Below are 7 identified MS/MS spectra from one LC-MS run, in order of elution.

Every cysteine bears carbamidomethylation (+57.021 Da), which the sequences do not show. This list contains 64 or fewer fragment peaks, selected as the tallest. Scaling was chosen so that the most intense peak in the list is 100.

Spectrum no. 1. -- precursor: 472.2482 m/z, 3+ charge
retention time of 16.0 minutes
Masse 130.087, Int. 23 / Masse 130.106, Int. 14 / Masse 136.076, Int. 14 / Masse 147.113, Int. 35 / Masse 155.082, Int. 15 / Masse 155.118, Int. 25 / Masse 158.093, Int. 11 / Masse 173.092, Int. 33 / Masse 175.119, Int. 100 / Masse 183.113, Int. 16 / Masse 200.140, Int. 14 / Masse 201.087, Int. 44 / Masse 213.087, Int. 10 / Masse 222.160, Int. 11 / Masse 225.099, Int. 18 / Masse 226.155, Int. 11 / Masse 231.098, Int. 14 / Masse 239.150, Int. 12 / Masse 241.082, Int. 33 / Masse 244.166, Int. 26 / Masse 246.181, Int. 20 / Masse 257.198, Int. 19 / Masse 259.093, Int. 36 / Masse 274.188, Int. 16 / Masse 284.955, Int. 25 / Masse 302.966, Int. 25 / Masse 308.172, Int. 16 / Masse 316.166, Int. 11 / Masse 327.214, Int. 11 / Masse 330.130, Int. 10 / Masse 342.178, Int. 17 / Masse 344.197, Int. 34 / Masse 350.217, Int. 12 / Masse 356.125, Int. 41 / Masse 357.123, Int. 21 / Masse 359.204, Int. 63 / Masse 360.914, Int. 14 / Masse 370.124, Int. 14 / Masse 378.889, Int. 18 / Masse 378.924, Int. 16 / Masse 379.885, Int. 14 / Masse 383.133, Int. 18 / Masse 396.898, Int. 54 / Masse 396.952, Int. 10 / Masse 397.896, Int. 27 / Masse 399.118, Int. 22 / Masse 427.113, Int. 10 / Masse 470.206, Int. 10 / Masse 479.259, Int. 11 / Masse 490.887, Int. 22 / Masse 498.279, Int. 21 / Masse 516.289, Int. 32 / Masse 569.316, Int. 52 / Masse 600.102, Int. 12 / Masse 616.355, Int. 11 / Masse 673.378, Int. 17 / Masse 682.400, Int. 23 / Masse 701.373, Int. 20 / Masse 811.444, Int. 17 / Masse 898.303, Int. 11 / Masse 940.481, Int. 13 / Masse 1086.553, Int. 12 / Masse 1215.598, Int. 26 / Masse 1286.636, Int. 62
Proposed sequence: KAEEEELARPSR
Confidence: high
Mods: none | Calculated mass: 1413.7212 Da | Mass error: +1.1 ppm | Bonds covered: 7 of 11 | Order not shown by the fragments: L7-R9, P10-S11
What each peak is:
Masse 130.087, Int. 23 n/a / Masse 130.106, Int. 14 n/a / Masse 136.076, Int. 14 n/a / Masse 147.113, Int. 35 n/a / Masse 155.082, Int. 15 n/a / Masse 155.118, Int. 25 n/a / Masse 158.093, Int. 11 y1-NH3 / Masse 173.092, Int. 33 n/a / Masse 175.119, Int. 100 y1 / Masse 183.113, Int. 16 b2-NH3 / Masse 200.140, Int. 14 b2 / Masse 201.087, Int. 44 n/a / Masse 213.087, Int. 10 n/a / Masse 222.160, Int. 11 n/a / Masse 225.099, Int. 18 n/a / Masse 226.155, Int. 11 n/a / Masse 231.098, Int. 14 n/a / Masse 239.150, Int. 12 n/a / Masse 241.082, Int. 33 n/a / Masse 244.166, Int. 26 n/a / Masse 246.181, Int. 20 n/a / Masse 257.198, Int. 19 n/a / Masse 259.093, Int. 36 n/a / Masse 274.188, Int. 16 n/a / Masse 284.955, Int. 25 n/a / Masse 302.966, Int. 25 n/a / Masse 308.172, Int. 16 n/a / Masse 316.166, Int. 11 n/a / Masse 327.214, Int. 11 n/a / Masse 330.130, Int. 10 int(AEE) / Masse 342.178, Int. 17 y3-NH3 / Masse 344.197, Int. 34 n/a / Masse 350.217, Int. 12 y6^2 / Masse 356.125, Int. 41 n/a / Masse 357.123, Int. 21 n/a / Masse 359.204, Int. 63 y3 / Masse 360.914, Int. 14 n/a / Masse 370.124, Int. 14 n/a / Masse 378.889, Int. 18 n/a / Masse 378.924, Int. 16 n/a / Masse 379.885, Int. 14 n/a / Masse 383.133, Int. 18 n/a / Masse 396.898, Int. 54 n/a / Masse 396.952, Int. 10 n/a / Masse 397.896, Int. 27 n/a / Masse 399.118, Int. 22 n/a / Masse 427.113, Int. 10 n/a / Masse 470.206, Int. 10 n/a / Masse 479.259, Int. 11 y8^2 / Masse 490.887, Int. 22 n/a / Masse 498.279, Int. 21 y4-NH3 / Masse 516.289, Int. 32 n/a / Masse 569.316, Int. 52 y5-NH3 / Masse 600.102, Int. 12 n/a / Masse 616.355, Int. 11 n/a / Masse 673.378, Int. 17 n/a / Masse 682.400, Int. 23 y6-NH3 / Masse 701.373, Int. 20 n/a / Masse 811.444, Int. 17 y7-NH3 / Masse 898.303, Int. 11 n/a / Masse 940.481, Int. 13 y8-NH3 / Masse 1086.553, Int. 12 y9 / Masse 1215.598, Int. 26 y10 / Masse 1286.636, Int. 62 y11

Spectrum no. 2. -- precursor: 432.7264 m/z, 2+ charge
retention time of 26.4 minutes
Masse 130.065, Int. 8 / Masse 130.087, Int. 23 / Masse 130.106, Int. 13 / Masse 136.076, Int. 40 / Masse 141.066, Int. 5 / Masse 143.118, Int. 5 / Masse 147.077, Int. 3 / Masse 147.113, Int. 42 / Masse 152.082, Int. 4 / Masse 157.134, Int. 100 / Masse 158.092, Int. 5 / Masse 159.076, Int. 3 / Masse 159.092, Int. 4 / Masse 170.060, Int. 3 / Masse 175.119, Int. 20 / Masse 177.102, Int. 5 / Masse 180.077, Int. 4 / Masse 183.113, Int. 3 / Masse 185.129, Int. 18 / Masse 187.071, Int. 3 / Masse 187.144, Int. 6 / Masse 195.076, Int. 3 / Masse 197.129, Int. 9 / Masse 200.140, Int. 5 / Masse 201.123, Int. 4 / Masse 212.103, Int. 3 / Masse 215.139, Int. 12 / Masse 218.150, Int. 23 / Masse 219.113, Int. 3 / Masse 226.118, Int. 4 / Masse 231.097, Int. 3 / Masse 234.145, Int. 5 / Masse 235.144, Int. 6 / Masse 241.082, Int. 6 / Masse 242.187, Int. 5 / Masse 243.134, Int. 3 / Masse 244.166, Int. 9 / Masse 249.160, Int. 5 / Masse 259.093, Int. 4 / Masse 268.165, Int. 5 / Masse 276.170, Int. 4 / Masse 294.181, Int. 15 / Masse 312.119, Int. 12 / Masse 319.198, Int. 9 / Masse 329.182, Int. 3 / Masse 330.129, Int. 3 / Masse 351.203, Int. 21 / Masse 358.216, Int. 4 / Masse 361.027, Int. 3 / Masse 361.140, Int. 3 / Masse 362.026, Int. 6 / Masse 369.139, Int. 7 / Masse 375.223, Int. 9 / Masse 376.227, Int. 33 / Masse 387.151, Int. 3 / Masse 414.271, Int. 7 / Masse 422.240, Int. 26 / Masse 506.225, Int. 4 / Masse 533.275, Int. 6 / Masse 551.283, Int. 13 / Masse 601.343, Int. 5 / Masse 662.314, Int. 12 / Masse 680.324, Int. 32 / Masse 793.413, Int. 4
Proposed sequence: ALEEAGFK
Confidence: high
Mods: none | Calculated mass: 863.4389 Da | Mass error: -0.7 ppm | Bonds covered: 7 of 7 | Order not shown by the fragments: none
What each peak is:
Masse 130.065, Int. 8 n/a / Masse 130.087, Int. 23 y1-NH3 / Masse 130.106, Int. 13 n/a / Masse 136.076, Int. 40 n/a / Masse 141.066, Int. 5 n/a / Masse 143.118, Int. 5 n/a / Masse 147.077, Int. 3 n/a / Masse 147.113, Int. 42 y1 / Masse 152.082, Int. 4 n/a / Masse 157.134, Int. 100 a2 / Masse 158.092, Int. 5 n/a / Masse 159.076, Int. 3 n/a / Masse 159.092, Int. 4 n/a / Masse 170.060, Int. 3 n/a / Masse 175.119, Int. 20 n/a / Masse 177.102, Int. 5 n/a / Masse 180.077, Int. 4 n/a / Masse 183.113, Int. 3 n/a / Masse 185.129, Int. 18 b2 / Masse 187.071, Int. 3 n/a / Masse 187.144, Int. 6 n/a / Masse 195.076, Int. 3 n/a / Masse 197.129, Int. 9 n/a / Masse 200.140, Int. 5 n/a / Masse 201.123, Int. 4 n/a / Masse 212.103, Int. 3 n/a / Masse 215.139, Int. 12 int(LE-CO) / Masse 218.150, Int. 23 n/a / Masse 219.113, Int. 3 n/a / Masse 226.118, Int. 4 n/a / Masse 231.097, Int. 3 int(EE-CO) / Masse 234.145, Int. 5 n/a / Masse 235.144, Int. 6 n/a / Masse 241.082, Int. 6 int(EE-H2O) / Masse 242.187, Int. 5 n/a / Masse 243.134, Int. 3 int(LE) / Masse 244.166, Int. 9 n/a / Masse 249.160, Int. 5 n/a / Masse 259.093, Int. 4 int(EE) / Masse 268.165, Int. 5 n/a / Masse 276.170, Int. 4 y2-H2O / Masse 294.181, Int. 15 y2 / Masse 312.119, Int. 12 int(EEA-H2O) / Masse 319.198, Int. 9 n/a / Masse 329.182, Int. 3 n/a / Masse 330.129, Int. 3 int(EEA) / Masse 351.203, Int. 21 y3 / Masse 358.216, Int. 4 n/a / Masse 361.027, Int. 3 n/a / Masse 361.140, Int. 3 n/a / Masse 362.026, Int. 6 n/a / Masse 369.139, Int. 7 n/a / Masse 375.223, Int. 9 n/a / Masse 376.227, Int. 33 n/a / Masse 387.151, Int. 3 int(EEAG) / Masse 414.271, Int. 7 n/a / Masse 422.240, Int. 26 y4 / Masse 506.225, Int. 4 n/a / Masse 533.275, Int. 6 y5-H2O / Masse 551.283, Int. 13 y5 / Masse 601.343, Int. 5 n/a / Masse 662.314, Int. 12 y6-H2O / Masse 680.324, Int. 32 y6 / Masse 793.413, Int. 4 y7

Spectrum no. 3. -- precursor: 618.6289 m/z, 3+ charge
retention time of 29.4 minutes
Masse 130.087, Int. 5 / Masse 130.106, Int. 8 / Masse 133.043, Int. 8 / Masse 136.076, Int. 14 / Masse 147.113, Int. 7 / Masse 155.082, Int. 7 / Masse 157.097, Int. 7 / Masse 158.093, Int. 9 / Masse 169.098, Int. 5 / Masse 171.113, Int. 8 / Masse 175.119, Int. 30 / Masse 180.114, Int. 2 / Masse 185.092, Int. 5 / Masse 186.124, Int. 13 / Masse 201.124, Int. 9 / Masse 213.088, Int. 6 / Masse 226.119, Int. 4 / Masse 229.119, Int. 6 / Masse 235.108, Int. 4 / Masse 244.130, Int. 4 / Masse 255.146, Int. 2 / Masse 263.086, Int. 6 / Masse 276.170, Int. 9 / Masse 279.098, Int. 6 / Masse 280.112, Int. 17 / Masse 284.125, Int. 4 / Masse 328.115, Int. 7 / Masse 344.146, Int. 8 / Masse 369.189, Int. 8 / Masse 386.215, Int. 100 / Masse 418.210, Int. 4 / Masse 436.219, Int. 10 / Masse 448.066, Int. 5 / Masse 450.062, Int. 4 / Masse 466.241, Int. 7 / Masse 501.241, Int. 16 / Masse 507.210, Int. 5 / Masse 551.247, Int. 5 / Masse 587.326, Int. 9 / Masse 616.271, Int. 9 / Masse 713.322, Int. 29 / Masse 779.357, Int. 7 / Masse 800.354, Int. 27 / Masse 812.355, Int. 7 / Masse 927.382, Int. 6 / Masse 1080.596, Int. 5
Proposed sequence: SGKYDLDFKSPDDPNR
Confidence: high
Mods: none | Calculated mass: 1852.8592 Da | Mass error: +3.1 ppm | Bonds covered: 9 of 15 | Order not shown by the fragments: S1-Y4, L6-D7, F8-K9, P14-N15
What each peak is:
Masse 130.087, Int. 5 n/a / Masse 130.106, Int. 8 n/a / Masse 133.043, Int. 8 n/a / Masse 136.076, Int. 14 imm Y / Masse 147.113, Int. 7 n/a / Masse 155.082, Int. 7 n/a / Masse 157.097, Int. 7 int(SP-CO) / Masse 158.093, Int. 9 y1-NH3 / Masse 169.098, Int. 5 n/a / Masse 171.113, Int. 8 n/a / Masse 175.119, Int. 30 y1 / Masse 180.114, Int. 2 n/a / Masse 185.092, Int. 5 int(SP) / Masse 186.124, Int. 13 int(GK) / Masse 201.124, Int. 9 int(DL-CO) / Masse 213.088, Int. 6 int(PD) / Masse 226.119, Int. 4 n/a / Masse 229.119, Int. 6 int(DL) / Masse 235.108, Int. 4 n/a / Masse 244.130, Int. 4 n/a / Masse 255.146, Int. 2 b3-H2O / Masse 263.086, Int. 6 n/a / Masse 276.170, Int. 9 int(FK) / Masse 279.098, Int. 6 int(YD) / Masse 280.112, Int. 17 n/a / Masse 284.125, Int. 4 n/a / Masse 328.115, Int. 7 int(PDD) / Masse 344.146, Int. 8 int(DLD) / Masse 369.189, Int. 8 y3-NH3 / Masse 386.215, Int. 100 y3 / Masse 418.210, Int. 4 b4-H2O / Masse 436.219, Int. 10 b4 / Masse 448.066, Int. 5 n/a / Masse 450.062, Int. 4 n/a / Masse 466.241, Int. 7 n/a / Masse 501.241, Int. 16 y4 / Masse 507.210, Int. 5 int(YDLD) / Masse 551.247, Int. 5 b5 / Masse 587.326, Int. 9 n/a / Masse 616.271, Int. 9 y5 / Masse 713.322, Int. 29 y6 / Masse 779.357, Int. 7 b7 / Masse 800.354, Int. 27 y7 / Masse 812.355, Int. 7 n/a / Masse 927.382, Int. 6 n/a / Masse 1080.596, Int. 5 n/a

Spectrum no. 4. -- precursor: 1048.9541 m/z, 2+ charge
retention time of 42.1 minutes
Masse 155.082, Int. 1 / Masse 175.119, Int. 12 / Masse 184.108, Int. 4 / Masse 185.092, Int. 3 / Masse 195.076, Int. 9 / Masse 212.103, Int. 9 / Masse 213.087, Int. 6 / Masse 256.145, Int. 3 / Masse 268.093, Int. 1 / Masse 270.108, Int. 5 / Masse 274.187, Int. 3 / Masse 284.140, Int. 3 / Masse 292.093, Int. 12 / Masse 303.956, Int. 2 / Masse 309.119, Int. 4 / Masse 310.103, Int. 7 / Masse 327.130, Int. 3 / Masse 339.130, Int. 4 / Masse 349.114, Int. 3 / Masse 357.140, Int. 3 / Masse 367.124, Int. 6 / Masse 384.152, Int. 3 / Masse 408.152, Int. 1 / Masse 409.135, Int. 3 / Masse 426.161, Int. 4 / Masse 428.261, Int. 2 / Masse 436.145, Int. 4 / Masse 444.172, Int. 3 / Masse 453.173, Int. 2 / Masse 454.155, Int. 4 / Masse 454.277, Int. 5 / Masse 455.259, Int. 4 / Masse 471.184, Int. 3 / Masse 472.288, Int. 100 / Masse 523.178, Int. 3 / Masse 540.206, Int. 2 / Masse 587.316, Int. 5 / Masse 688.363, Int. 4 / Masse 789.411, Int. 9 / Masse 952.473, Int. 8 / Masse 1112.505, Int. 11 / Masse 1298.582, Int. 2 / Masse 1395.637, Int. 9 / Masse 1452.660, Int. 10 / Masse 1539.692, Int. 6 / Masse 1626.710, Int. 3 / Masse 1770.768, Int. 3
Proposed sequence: NPDGSSSGPWCYTTDPTVR
Confidence: high
Mods: only the fixed ones | Calculated mass: 2095.8905 Da | Mass error: +1.5 ppm | Bonds covered: 16 of 18 | Order not shown by the fragments: N1-P2, P16-T17
What each peak is:
Masse 155.082, Int. 1 int(GP) / Masse 175.119, Int. 12 y1 / Masse 184.108, Int. 4 a2 / Masse 185.092, Int. 3 int(PD-CO) / Masse 195.076, Int. 9 b2-NH3 / Masse 212.103, Int. 9 b2 / Masse 213.087, Int. 6 int(PD) / Masse 256.145, Int. 3 int(PW-CO) / Masse 268.093, Int. 1 n/a / Masse 270.108, Int. 5 int(PDG) / Masse 274.187, Int. 3 y2 / Masse 284.140, Int. 3 int(PW) / Masse 292.093, Int. 12 n/a / Masse 303.956, Int. 2 n/a / Masse 309.119, Int. 4 b3-H2O / Masse 310.103, Int. 7 b3-NH3 / Masse 327.130, Int. 3 b3 / Masse 339.130, Int. 4 n/a / Masse 349.114, Int. 3 n/a / Masse 357.140, Int. 3 int(PDGS) / Masse 367.124, Int. 6 b4-NH3 / Masse 384.152, Int. 3 b4 / Masse 408.152, Int. 1 n/a / Masse 409.135, Int. 3 n/a / Masse 426.161, Int. 4 n/a / Masse 428.261, Int. 2 n/a / Masse 436.145, Int. 4 n/a / Masse 444.172, Int. 3 int(PWC) / Masse 453.173, Int. 2 b5-H2O / Masse 454.155, Int. 4 b5-NH3 / Masse 454.277, Int. 5 y4-H2O / Masse 455.259, Int. 4 y4-NH3 / Masse 471.184, Int. 3 b5 / Masse 472.288, Int. 100 y4 / Masse 523.178, Int. 3 n/a / Masse 540.206, Int. 2 b6-H2O / Masse 587.316, Int. 5 y5 / Masse 688.363, Int. 4 y6 / Masse 789.411, Int. 9 y7 / Masse 952.473, Int. 8 y8 / Masse 1112.505, Int. 11 y9 / Masse 1298.582, Int. 2 y10 / Masse 1395.637, Int. 9 y11 / Masse 1452.660, Int. 10 y12 / Masse 1539.692, Int. 6 y13 / Masse 1626.710, Int. 3 y14 / Masse 1770.768, Int. 3 y16

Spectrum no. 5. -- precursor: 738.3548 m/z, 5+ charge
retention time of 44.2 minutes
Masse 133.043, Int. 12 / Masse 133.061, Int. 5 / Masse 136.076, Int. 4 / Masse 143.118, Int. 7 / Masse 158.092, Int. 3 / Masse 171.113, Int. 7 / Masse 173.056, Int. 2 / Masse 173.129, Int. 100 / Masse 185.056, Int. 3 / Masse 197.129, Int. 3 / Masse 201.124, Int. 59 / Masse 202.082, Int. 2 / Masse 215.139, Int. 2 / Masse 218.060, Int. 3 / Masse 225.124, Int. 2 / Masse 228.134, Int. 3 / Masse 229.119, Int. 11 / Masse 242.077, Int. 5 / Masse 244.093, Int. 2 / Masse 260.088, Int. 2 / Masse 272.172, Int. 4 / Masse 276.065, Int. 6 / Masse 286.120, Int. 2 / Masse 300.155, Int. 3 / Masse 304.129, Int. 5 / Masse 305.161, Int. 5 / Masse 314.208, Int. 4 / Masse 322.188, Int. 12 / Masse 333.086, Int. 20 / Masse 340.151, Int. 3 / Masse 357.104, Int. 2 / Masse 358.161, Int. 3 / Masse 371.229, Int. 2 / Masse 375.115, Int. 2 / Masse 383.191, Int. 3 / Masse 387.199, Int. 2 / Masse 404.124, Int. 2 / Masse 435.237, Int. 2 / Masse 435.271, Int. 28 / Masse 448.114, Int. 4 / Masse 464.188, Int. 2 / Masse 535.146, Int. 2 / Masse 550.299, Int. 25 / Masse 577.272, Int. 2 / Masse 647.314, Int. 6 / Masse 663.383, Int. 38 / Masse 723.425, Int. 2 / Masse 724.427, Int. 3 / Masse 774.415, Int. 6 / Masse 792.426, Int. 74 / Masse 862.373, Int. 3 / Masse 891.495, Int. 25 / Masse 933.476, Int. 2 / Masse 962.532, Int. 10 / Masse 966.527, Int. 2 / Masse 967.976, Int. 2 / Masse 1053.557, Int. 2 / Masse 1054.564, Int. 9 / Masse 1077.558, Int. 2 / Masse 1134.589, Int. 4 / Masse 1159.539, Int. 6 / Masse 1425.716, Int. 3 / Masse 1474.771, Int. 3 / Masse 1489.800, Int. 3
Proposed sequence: TVIGPDGHKEVTKEVVNSEDGSDCGDAVELDLFR
Confidence: fairly high
Mods: only the fixed ones | Calculated mass: 3686.7370 Da | Mass error: +0.2 ppm | Bonds covered: 12 of 33 | Order not shown by the fragments: T1-V2, P5-C24, F33-R34
What each peak is:
Masse 133.043, Int. 12 imm C(cam) / Masse 133.061, Int. 5 n/a / Masse 136.076, Int. 4 n/a / Masse 143.118, Int. 7 int(IG-CO) / Masse 158.092, Int. 3 y1-NH3 / Masse 171.113, Int. 7 int(IG) / Masse 173.056, Int. 2 int(DG) / Masse 173.129, Int. 100 a2 / Masse 185.056, Int. 3 n/a / Masse 197.129, Int. 3 n/a / Masse 201.124, Int. 59 b2 / Masse 202.082, Int. 2 int(NS) / Masse 215.139, Int. 2 n/a / Masse 218.060, Int. 3 int(CG) / Masse 225.124, Int. 2 n/a / Masse 228.134, Int. 3 n/a / Masse 229.119, Int. 11 int(EV) / Masse 242.077, Int. 5 int(DGS-H2O) / Masse 244.093, Int. 2 int(GDA) / Masse 260.088, Int. 2 int(DGS) / Masse 272.172, Int. 4 n/a / Masse 276.065, Int. 6 int(DC) / Masse 286.120, Int. 2 n/a / Masse 300.155, Int. 3 int(AVE) / Masse 304.129, Int. 5 n/a / Masse 305.161, Int. 5 y2-NH3 / Masse 314.208, Int. 4 b3 / Masse 322.188, Int. 12 y2 / Masse 333.086, Int. 20 int(DCG) / Masse 340.151, Int. 3 int(ELD-H2O) / Masse 357.104, Int. 2 n/a / Masse 358.161, Int. 3 int(ELD) / Masse 371.229, Int. 2 b4 / Masse 375.115, Int. 2 int(DGSD) / Masse 383.191, Int. 3 int(IGPD) / Masse 387.199, Int. 2 n/a / Masse 404.124, Int. 2 int(CGDA) / Masse 435.237, Int. 2 n/a / Masse 435.271, Int. 28 y3 / Masse 448.114, Int. 4 int(DCGD) / Masse 464.188, Int. 2 n/a / Masse 535.146, Int. 2 n/a / Masse 550.299, Int. 25 y4 / Masse 577.272, Int. 2 n/a / Masse 647.314, Int. 6 n/a / Masse 663.383, Int. 38 y5 / Masse 723.425, Int. 2 n/a / Masse 724.427, Int. 3 n/a / Masse 774.415, Int. 6 y6-H2O / Masse 792.426, Int. 74 y6 / Masse 862.373, Int. 3 n/a / Masse 891.495, Int. 25 y7 / Masse 933.476, Int. 2 n/a / Masse 962.532, Int. 10 y8 / Masse 966.527, Int. 2 n/a / Masse 967.976, Int. 2 n/a / Masse 1053.557, Int. 2 n/a / Masse 1054.564, Int. 9 n/a / Masse 1077.558, Int. 2 y9 / Masse 1134.589, Int. 4 y10 / Masse 1159.539, Int. 6 n/a / Masse 1425.716, Int. 3 n/a / Masse 1474.771, Int. 3 n/a / Masse 1489.800, Int. 3 n/a

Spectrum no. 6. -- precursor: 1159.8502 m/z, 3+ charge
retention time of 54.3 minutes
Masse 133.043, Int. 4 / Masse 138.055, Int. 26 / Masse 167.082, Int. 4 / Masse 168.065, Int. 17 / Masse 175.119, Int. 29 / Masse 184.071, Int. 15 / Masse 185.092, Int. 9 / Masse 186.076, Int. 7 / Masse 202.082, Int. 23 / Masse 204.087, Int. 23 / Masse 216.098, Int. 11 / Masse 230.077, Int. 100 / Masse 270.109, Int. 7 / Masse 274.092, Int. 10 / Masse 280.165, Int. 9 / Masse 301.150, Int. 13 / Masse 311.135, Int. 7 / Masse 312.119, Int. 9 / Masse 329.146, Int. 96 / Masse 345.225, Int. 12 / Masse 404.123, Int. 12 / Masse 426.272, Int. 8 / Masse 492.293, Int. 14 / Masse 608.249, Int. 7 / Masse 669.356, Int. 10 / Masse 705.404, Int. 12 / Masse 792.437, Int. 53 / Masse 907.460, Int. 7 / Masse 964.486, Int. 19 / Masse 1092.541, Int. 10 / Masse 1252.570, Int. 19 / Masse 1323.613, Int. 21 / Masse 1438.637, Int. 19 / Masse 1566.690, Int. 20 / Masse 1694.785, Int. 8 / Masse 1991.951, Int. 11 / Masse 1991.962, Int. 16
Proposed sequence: NDVFSQNMFCAGDPSLKQDACQGDSGGVFAVR
Confidence: high
Mods: only the fixed ones | Calculated mass: 3476.5184 Da | Mass error: +3.0 ppm | Bonds covered: 16 of 31 | Order not shown by the fragments: N1-D2, F4-D13, P14-L16, G26-V28, A30-V31
What each peak is:
Masse 133.043, Int. 4 imm C(cam) / Masse 138.055, Int. 26 n/a / Masse 167.082, Int. 4 int(PS-H2O) / Masse 168.065, Int. 17 n/a / Masse 175.119, Int. 29 y1 / Masse 184.071, Int. 15 n/a / Masse 185.092, Int. 9 int(PS) / Masse 186.076, Int. 7 n/a / Masse 202.082, Int. 23 a2 / Masse 204.087, Int. 23 n/a / Masse 216.098, Int. 11 int(SQ) / Masse 230.077, Int. 100 b2 / Masse 270.109, Int. 7 int(GDP) / Masse 274.092, Int. 10 n/a / Masse 280.165, Int. 9 n/a / Masse 301.150, Int. 13 a3 / Masse 311.135, Int. 7 b3-H2O / Masse 312.119, Int. 9 b3-NH3 / Masse 329.146, Int. 96 b3 / Masse 345.225, Int. 12 y3 / Masse 404.123, Int. 12 int(CAGD) / Masse 426.272, Int. 8 int(PSLK) / Masse 492.293, Int. 14 y4 / Masse 608.249, Int. 7 n/a / Masse 669.356, Int. 10 int(PSLKQD) / Masse 705.404, Int. 12 y7 / Masse 792.437, Int. 53 y8 / Masse 907.460, Int. 7 y9 / Masse 964.486, Int. 19 y10 / Masse 1092.541, Int. 10 y11 / Masse 1252.570, Int. 19 y12 / Masse 1323.613, Int. 21 y13 / Masse 1438.637, Int. 19 y14 / Masse 1566.690, Int. 20 y15 / Masse 1694.785, Int. 8 y16 / Masse 1991.951, Int. 11 n/a / Masse 1991.962, Int. 16 y19

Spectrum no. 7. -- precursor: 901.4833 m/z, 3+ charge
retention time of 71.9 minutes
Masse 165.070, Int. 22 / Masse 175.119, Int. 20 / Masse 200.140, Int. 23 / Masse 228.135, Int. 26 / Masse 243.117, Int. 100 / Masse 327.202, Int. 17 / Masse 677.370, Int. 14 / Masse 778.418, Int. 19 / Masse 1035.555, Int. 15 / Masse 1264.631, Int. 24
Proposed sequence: NLVQLGITNLCVIGGDGSLTGANIFR
Confidence: fairly high
Mods: only the fixed ones | Calculated mass: 2701.4221 Da | Mass error: +2.2 ppm | Bonds covered: 7 of 25 | Order not shown by the fragments: N1-L2, Q4-I13, G14-D16, G17-L19, G21-F25
What each peak is:
Masse 165.070, Int. 22 n/a / Masse 175.119, Int. 20 y1 / Masse 200.140, Int. 23 a2 / Masse 228.135, Int. 26 b2 / Masse 243.117, Int. 100 n/a / Masse 327.202, Int. 17 b3 / Masse 677.370, Int. 14 y6 / Masse 778.418, Int. 19 y7 / Masse 1035.555, Int. 15 y10 / Masse 1264.631, Int. 24 y13

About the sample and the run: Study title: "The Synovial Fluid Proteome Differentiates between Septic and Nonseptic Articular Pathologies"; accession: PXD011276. The biological material was derived from Equus caballus. Experimental condition: material: synovial fluid; health: osteoarthritis; extract: ProteoMiner low-abundance protein enrichment, on-bead tryptic digest. Proteolytic enzyme: trypsin. Run on Q Exactive.